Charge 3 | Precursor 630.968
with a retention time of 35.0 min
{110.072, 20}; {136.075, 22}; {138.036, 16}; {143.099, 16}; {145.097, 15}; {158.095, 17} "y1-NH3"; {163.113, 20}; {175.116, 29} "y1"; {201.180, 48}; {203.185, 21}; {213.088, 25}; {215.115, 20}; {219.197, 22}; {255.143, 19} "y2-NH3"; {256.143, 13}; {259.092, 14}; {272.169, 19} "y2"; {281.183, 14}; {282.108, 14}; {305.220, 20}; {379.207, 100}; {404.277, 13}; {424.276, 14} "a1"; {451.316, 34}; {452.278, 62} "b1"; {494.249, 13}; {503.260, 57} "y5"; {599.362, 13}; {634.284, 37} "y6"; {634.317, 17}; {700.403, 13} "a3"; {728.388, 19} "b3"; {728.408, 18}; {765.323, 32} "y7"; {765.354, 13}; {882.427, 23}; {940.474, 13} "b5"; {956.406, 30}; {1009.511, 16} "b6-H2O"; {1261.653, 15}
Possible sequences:
- (itraq8)-FFEPDSVMMGSSPR [fairly confident, 90%]
Modifications: an iTRAQ 8-plex tag on the N-terminus | Elemental formula: C76[13C]7H127N20[15N]O25S2 | Theoretical neutral mass: 1889.8959 Da | Matched intensity: 36% | Backbone bonds with an ion: 8 of 13 | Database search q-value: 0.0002 | Protein match: Acetyltransferase (Ahy_A08g037925, A0A445BS63) | Residues: 377-390 | Protein's organism: Arachis hypogaea | Precursor neutral mass: 1889.882 Da

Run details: The specimen is from Arachis hypogaea. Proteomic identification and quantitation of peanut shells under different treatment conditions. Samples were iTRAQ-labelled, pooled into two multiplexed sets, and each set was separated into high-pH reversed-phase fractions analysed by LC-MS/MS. For digestion, trypsin was used. Instrument for these spectra: TripleTOF 5600.